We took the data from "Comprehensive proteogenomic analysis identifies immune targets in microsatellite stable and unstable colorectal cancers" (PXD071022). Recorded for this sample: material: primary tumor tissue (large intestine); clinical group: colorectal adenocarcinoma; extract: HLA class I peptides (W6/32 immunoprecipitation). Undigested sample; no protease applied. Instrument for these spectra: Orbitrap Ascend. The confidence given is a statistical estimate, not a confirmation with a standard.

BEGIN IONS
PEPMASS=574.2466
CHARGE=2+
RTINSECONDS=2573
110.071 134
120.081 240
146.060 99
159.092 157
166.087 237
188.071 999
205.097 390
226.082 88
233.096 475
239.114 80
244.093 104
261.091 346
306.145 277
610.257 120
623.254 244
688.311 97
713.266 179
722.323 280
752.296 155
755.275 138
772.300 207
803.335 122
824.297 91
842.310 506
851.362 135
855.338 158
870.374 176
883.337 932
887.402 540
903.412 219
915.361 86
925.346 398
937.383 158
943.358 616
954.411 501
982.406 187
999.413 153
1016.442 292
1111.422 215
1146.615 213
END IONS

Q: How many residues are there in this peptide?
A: Residue count: 9.

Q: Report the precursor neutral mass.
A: Using (m/z − 1.00728) × 2, the mass is 1146.479 Da.

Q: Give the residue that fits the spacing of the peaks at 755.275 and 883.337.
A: Here the gap is 128.062, a match for glutamine (Q) with its residue mass of 128.059.

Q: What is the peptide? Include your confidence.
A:
1) MENENHQVF (0.99)

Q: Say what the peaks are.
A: 110.071 [Imm-H], 120.081 [Imm-F], 166.087 [y(1)+], 233.096 [a(2)+], 261.091 [b(2)+], 755.275 [b(6)+], 855.338 [a(7)+], 870.374 [y(7)-NH3+], 883.337 [b(7)+], 887.402 [y(7)+], 954.411 [a(8)+], 982.406 [b(8)+], 999.413 [y(8)-NH3+], 1016.442 [y(8)+]
Probable second peptide in the scan: HTQENCETW, 2+, precursor 574.23. Ions: 205.097 [y(1)+], 239.114 [b(2)+], 306.145 [y(2)+], 610.257 [b(5)+], 713.266 [b(6)+], 842.310 [b(7)+], 943.358 [b(8)+]